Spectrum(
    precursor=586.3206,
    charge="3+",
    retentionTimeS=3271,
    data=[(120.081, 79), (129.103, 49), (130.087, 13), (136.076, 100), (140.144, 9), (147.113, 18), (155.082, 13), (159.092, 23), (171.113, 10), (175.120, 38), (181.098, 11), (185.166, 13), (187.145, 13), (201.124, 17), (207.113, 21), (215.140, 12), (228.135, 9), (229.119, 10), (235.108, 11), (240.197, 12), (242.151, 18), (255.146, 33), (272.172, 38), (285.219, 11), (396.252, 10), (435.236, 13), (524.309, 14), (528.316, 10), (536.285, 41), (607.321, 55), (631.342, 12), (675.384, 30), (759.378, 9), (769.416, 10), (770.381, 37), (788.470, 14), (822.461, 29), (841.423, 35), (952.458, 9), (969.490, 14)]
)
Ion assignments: y1 = 175.120, y2 = 272.172, y3 = 435.236, y4 = 536.285, y5 = 607.321, y6 = 770.381, y7 = 841.423, y8 = 969.490, b5 = 528.316, b6 = 675.384, b7 = 788.470, y2-NH3 = 255.146, y8-NH3 = 952.458, internal SF-CO = 207.113, internal SF = 235.108, internal LQ = 242.151, Imm-F = 120.081, Imm-Y = 136.076
Candidates, best first:
* KALQSFIQAYATYPR - 0.99
Modified residues: none
Theoretical neutral mass: 1755.9308 Da
Precursor error: +5.2 ppm
Intensity explained: 65%
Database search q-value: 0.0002
Protein match: ATP-dependent DNA helicase DDX31 (DDX31, Q9H8H2)
Taxon: Homo sapiens
Observed mass: 1755.940 Da
Order not shown by the fragments: K1-S5

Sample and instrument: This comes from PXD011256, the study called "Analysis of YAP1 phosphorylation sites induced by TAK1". Source organism: Homo sapiens. Conditions of this sample: strain: HEK293T; material: cells; genotype: Flag-YAP with HA-TAK1 kinase-dead overexpression; extract: anti-Flag immunoprecipitate (YAP). Cleavage enzyme: trypsin. For these measurements the instrument was LTQ Orbitrap Elite and fragmentation was done by HCD.